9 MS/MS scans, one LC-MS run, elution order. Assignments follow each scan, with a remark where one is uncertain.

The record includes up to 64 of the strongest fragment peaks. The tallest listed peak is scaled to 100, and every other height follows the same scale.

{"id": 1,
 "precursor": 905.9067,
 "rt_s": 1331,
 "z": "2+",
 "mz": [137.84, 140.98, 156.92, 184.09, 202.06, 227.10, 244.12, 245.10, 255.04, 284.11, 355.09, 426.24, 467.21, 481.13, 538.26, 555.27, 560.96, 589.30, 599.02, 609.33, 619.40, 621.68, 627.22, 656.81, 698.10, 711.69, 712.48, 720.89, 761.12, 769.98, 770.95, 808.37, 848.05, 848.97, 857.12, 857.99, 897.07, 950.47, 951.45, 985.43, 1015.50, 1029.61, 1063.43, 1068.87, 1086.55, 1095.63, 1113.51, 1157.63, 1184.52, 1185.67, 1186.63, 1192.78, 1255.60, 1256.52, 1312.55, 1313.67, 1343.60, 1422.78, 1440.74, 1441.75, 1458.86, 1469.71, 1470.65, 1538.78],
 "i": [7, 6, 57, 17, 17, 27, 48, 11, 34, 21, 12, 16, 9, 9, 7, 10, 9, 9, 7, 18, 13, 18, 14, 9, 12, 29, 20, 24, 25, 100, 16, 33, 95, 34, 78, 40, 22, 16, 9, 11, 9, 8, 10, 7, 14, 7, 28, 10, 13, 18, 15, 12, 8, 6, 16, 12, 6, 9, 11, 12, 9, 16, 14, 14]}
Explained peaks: y2 +PK (244.12), y5 +GSS[Phospho] (555.27), y7 +PR (808.37), y9 +AA (950.47), y10 +Y (1113.51), y11 +A (1184.52), y12 +A (1255.60), y13 +G (1312.55), y13++ (656.81), y14 +E (1441.75), y15 +P (1538.78), y15++ (769.98), b3 +GGS (202.06), b8 (627.22), y2-NH3 (227.10), y10-H3PO4 (1015.50), y10-H2O (1095.63), y11-H3PO4 (1086.55), y12-H3PO4 (1157.63), y12-H2O++ (619.40), y14-H3PO4 (1343.60), y15-H3PO4 (1440.74), y15-H3PO4++ (720.89), b3-H2O (184.09), b4-H2O (255.04), b8-H2O (609.33), b12-H2O (985.43), b17-H3PO4 (1469.71), y4-NH3 or b6-H2O (481.13), precursor-H3PO4++ (857.12), precursor-H2O++ (897.07), y9 isotope (951.45), b17-H3PO4 isotope (1470.65)
Candidates:
#1 GGSAPEGAAYAAPRGSS[Phospho]PK [90%]
#2 GGSAPEGAAYAAPRGS[Phospho]SPK [5%]
Same sequence; the site is what is uncertain.
PTMs: phosphorylation on S17

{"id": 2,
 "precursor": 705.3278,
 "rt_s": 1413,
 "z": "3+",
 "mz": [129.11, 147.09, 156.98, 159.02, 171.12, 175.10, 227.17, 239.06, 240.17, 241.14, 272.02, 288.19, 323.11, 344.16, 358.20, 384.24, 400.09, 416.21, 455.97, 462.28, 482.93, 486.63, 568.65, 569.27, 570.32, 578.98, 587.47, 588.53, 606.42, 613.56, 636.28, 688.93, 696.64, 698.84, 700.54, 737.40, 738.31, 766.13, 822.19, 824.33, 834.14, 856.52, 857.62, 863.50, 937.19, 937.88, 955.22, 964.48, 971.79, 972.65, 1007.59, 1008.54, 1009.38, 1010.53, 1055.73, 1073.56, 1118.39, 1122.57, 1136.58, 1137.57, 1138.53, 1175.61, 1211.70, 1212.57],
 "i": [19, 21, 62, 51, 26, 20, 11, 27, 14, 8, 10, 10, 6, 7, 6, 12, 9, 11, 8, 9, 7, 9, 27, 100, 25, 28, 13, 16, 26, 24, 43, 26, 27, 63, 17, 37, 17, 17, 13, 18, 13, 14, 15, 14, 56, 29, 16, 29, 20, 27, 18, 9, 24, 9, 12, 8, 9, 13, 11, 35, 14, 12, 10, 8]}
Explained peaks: y1 +R (175.10), y2 +I (288.19), y3 +Q (416.21), y5 +GY (636.28), y6 +T (737.40), y7 +S (824.33), y18++ (971.79), y19++ +A (1007.59), b2 +VA (171.12), b3 +T (272.02), b11 (1118.39), b12 +G (1175.61), b12++ (588.53), b14++ +NS (688.93), y1-H2O (156.98), precursor-H2O+++ (698.84), y6 isotope (738.31)
Candidates:
#1 VATERAESCGNGNSTGYQIR picked at isotope +1 [98%]
PTMs: none

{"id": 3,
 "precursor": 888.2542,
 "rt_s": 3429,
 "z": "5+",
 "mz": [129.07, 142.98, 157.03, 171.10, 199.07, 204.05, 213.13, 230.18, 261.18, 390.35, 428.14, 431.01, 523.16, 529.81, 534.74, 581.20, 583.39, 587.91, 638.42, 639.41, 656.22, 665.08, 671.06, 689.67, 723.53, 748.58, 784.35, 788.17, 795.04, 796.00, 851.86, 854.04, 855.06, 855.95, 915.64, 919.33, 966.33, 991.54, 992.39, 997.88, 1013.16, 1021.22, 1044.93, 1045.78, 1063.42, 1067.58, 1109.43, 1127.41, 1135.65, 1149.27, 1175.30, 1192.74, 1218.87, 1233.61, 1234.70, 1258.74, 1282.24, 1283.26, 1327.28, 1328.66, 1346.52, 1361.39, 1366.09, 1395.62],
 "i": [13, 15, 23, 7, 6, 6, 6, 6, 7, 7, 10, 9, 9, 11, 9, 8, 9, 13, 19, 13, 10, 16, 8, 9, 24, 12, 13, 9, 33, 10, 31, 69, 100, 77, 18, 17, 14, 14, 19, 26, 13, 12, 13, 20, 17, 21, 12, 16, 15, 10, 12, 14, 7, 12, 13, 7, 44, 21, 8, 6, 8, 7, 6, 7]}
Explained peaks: y2 +NK (261.18), y8 (919.33), y11++ +DKI (638.42), y16++ (915.64), y20++ (1135.65), y22++ +PV (1233.61), y23++ +P (1282.24), y23+++ (855.06), y24++ +Q (1346.52), y27+++ +PTT (997.88), b2 +GL (171.10), b13++ (723.53), b21++ (1127.41), b22+++ +E (795.04), b26++ (1395.62), y1-H2O (129.07), a2 (142.98)
Candidates:
#1 GLPTQQKPDLHETPTTQPPVSESHLAELQDKIQQTEATNK picked at isotope +2 [85%]
PTMs: none

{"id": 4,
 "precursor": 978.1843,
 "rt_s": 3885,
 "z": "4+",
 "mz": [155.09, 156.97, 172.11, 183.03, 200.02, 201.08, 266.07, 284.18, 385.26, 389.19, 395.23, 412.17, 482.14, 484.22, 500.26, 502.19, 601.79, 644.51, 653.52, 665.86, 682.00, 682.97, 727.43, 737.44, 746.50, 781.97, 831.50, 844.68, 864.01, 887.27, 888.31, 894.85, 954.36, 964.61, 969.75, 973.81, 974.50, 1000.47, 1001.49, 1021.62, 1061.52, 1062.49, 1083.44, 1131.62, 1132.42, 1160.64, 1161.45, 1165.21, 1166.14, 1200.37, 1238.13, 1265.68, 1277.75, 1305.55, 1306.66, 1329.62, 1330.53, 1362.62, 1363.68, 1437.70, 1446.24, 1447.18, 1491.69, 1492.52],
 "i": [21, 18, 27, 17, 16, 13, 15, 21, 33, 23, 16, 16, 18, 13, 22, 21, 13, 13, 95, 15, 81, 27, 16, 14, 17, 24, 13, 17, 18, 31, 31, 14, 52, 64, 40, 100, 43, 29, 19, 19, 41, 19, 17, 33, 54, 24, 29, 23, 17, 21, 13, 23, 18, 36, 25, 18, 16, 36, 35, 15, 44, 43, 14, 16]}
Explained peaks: y2 +HK (284.18), y3 +T (385.26), y4 +V (484.22), y8 (974.50), y9 +S (1061.52), y11 +PF (1305.55), y11++ (653.52), y12 +G (1362.62), y12++ (682.00), y13 +E (1491.69), y13++ (746.50), y14++ +A (781.97), y19++ (1083.44), y23++ (1277.75), y24+++ +K (894.85), y28+++ (1021.62), b2 +QA (200.02), y26-H2O++ (1437.70), b2-NH3 (183.03), b4-H2O (412.17), b5-NH3 (500.26), b10-H2O (1000.47), b24-H2O++ (1265.68), a2 (172.11), y6-NH3 or b14-H2O++ (727.43), precursor-H2O++++ (973.81), y9 isotope (1062.49), y11 isotope (1306.66), y12 isotope (1363.68), y13 isotope (1492.52)
Candidates:
#1 QATESPAYGIPLKDGSEQ[Deamidated]TDEEAEGPFSDDEMVTHK [60%]
#2 QATESPAYGIPLKDGSEQTDEEAEGPFSDDEMVTHK picked at isotope +1 [20%]
Deamidation and a 13C precursor both add about 1 Da.

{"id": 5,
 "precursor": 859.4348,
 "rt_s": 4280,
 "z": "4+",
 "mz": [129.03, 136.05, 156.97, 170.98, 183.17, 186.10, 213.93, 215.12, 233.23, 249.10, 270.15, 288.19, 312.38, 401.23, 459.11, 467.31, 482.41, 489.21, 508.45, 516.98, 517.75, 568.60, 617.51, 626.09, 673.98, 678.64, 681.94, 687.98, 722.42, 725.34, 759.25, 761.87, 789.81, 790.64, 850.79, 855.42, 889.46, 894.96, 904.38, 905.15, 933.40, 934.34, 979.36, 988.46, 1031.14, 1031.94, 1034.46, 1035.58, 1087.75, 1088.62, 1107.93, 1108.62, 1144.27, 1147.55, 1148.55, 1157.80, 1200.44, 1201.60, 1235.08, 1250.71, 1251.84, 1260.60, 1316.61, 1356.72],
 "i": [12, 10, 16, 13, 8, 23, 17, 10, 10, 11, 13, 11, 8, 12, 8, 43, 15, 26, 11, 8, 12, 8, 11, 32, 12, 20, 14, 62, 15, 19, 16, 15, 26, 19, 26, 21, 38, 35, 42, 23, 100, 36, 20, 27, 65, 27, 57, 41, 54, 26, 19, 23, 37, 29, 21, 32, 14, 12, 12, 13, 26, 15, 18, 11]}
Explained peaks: y7 (722.42), y9 +PN (933.40), y9++ (467.31), y10 +T (1034.46), y10++ (517.75), y11 +L (1147.55), y12 +L (1260.60), y29+++ (988.46), b8++ (482.41), b11 +SLS (1250.71), b15++ (789.81), b17++ +PL (894.96), b20++ +SQG (1031.14), b20+++ (687.98), b21++ +L (1087.75), b22++ +L (1144.27), b18+++ or b11++ (626.09), b26++ or y13-NH3 (1356.72), y9 isotope (934.34), y10 isotope (1035.58), y11 isotope (1148.55)
Candidates:
#1 ADREKFTDSLSPGSSPLSQGLLLTPNSSTQSGR picked at isotope +1 [90%]
PTMs: none

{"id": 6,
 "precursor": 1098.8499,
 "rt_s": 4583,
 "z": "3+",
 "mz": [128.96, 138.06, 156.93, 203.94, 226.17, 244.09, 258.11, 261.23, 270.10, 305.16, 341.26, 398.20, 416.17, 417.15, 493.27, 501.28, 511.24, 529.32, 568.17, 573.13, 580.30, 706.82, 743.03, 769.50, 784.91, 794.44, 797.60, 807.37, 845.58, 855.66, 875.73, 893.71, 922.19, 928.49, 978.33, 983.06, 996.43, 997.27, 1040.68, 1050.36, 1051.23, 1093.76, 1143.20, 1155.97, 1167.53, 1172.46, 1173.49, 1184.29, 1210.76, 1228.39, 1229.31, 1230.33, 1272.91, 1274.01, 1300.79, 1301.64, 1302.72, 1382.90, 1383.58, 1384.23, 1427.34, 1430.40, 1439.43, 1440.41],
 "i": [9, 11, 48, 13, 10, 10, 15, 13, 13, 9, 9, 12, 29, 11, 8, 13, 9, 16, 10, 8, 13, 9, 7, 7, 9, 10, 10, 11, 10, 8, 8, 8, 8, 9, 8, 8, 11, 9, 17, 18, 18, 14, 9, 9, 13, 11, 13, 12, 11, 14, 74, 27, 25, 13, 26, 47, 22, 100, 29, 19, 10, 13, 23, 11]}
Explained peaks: y2 +NK (261.23), y4 +TM (493.27), y5 +S (580.30), y11 (1210.76), y22++ (1229.31), y25++ +YGS (1382.90), b4 (416.17), b5 +I (529.32), b18++ (978.33), y2-NH3 (244.09), b3-H2O (270.10), b4-H2O (398.20), a5 (501.28), b4 isotope (417.15)
Candidates:
#1 ASEQIYGSPSSSPYECLRQSCTILISTMNK picked at isotope +1 [98%]
PTMs: none

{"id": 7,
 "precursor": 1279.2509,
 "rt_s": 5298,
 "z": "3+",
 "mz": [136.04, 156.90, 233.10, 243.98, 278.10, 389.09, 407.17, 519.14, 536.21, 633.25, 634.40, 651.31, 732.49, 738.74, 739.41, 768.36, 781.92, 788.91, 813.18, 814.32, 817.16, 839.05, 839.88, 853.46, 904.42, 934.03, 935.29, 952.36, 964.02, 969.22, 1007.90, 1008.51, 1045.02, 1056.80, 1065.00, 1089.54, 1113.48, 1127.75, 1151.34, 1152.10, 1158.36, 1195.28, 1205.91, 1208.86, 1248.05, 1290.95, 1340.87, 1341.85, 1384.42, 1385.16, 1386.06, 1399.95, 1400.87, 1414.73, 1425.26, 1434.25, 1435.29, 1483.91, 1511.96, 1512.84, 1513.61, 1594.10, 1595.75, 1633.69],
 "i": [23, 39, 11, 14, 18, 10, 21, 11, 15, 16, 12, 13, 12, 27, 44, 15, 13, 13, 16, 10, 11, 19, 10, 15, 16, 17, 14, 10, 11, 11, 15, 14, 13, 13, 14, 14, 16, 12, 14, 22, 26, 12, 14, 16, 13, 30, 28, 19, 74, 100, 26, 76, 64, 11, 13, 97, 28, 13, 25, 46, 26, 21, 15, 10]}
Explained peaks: y13++ (788.91), y17++ (1007.90), y18++ +L (1065.00), y22++ (1290.95), y24++ +ST (1384.42), y25++ +V (1434.25), y26++ +V (1483.91), y28++ +YG (1594.10), b2 +YN (278.10), b6 (813.18), b8 +GV (969.22), y25-H2O++ (1425.26), b3-H2O (389.09), b5-NH3 (633.25), b8-NH3 (952.36), y3 or b3 (407.17), b4-NH3 or y4-NH3 (519.14), y4 or b4 (536.21), y19+++ or y12++ (739.41), b24-H2O++ or y23++ (1340.87), imm Y (136.04), b6 isotope (814.32)
Candidates:
#1 YNEENYGVVSTYDSSLSSYTVPLERDN[Deamidated]SEEFLK [60%]

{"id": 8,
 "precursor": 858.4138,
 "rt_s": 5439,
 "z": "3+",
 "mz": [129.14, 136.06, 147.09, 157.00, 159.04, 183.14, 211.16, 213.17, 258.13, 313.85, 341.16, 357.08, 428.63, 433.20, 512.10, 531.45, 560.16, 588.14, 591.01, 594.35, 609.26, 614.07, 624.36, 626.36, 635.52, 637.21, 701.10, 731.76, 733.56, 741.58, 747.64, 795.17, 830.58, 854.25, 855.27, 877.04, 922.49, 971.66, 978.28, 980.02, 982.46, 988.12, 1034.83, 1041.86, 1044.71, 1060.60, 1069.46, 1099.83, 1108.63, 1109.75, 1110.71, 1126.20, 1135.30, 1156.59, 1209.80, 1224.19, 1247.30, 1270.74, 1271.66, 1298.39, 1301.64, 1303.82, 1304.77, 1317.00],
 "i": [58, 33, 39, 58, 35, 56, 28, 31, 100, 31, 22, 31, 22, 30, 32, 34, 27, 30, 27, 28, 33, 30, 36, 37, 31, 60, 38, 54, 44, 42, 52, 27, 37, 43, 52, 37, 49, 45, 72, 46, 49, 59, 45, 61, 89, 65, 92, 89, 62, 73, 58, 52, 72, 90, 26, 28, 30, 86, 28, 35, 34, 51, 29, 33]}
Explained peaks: y1 +K (147.09), y6 (624.36), y8 +TE (854.25), y9 +Q (982.46), y10 +S (1069.46), y11 +S (1156.59), y12++ +L (635.52), y17++ (922.49), y18++ +M (988.12), y19++ +L (1044.71), y20++ +Q (1108.63), b3 +SGL (258.13), y1-H2O (129.14), y4-NH3 (433.20)
Candidates:
#1 SGLVQLMDRLCSLSSQTESSSSEK picked at isotope +1 [99%]
PTMs: none

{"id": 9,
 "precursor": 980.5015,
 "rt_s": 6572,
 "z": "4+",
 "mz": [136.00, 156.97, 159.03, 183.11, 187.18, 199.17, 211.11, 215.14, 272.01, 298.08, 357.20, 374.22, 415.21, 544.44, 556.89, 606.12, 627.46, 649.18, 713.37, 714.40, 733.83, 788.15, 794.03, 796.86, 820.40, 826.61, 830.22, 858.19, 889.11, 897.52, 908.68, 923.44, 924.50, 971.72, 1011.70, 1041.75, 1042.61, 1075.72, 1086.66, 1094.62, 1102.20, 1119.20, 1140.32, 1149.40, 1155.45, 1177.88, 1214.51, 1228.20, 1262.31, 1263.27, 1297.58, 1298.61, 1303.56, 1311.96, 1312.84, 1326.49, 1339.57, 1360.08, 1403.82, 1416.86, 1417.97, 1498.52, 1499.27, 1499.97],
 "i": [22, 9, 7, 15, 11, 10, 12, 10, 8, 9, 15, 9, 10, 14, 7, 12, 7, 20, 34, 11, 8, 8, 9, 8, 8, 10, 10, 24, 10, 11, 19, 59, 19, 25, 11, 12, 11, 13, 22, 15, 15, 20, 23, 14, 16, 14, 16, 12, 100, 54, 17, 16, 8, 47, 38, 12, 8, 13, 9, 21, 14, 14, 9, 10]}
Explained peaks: y2 +PR (272.01), y6 (713.37), y7 +L (826.61), y8 +P (923.44), y9 +Y (1086.66), y11++ +PL (649.18), b3 +ILF (374.22), b19++ (1155.45), b21++ +VD (1262.31), b22++ +V (1311.96), b28+++ (1102.20), y16-H2O++ (889.11), a2 (199.17), y6++ or b3-NH3 (357.20), imm Y (136.00), y6 isotope (714.40), y8 isotope (924.50)
Candidates:
#1 ILFEVFDEN[Deamidated]RLTRDDFLGQVDVPLYPLPTENPR [35%]
#2 ILFEVFDENRLTRDDFLGQ[Deamidated]VDVPLYPLPTENPR [15%]
#3 ILFEVFDENRLTRDDFLGQVDVPLYPLPTENPR picked at isotope +1 [15%]

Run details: The biological source of the sample is Mus musculus. Conditions of this sample: strain: Swiss; material: brain synaptic membrane fraction; time: postnatal day 15. Digest: trypsin. Instrument: Orbitrap Fusion, HCD. Fragment masses are of low resolution, good to about 0.5 m/z.